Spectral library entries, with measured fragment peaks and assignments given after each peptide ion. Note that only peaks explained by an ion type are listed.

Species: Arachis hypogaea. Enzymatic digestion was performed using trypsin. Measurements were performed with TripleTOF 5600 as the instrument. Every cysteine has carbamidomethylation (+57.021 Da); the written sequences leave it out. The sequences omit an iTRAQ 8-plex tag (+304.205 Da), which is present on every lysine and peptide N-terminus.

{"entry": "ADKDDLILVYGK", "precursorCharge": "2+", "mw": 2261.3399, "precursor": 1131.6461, "mz_array": [348.255, 376.249, 451.314, 491.271, 508.342, 671.407, 690.405, 746.934, 770.475, 883.562, 1021.596, 1038.605, 1109.732, 1153.641, 1224.731, 1492.904], "intensity_array": [11, 23, 77, 46, 54, 100, 15, 19, 39, 42, 27, 45, 48, 38, 30, 54], "annotation": ["a1", "b1", "y1", "b2", "y2", "y3", "b7 2+", "b8 2+", "y4", "y5", "b4-NH3", "b4", "y7", "b5", "y8", "b8"]}
Chance of being right: 0.99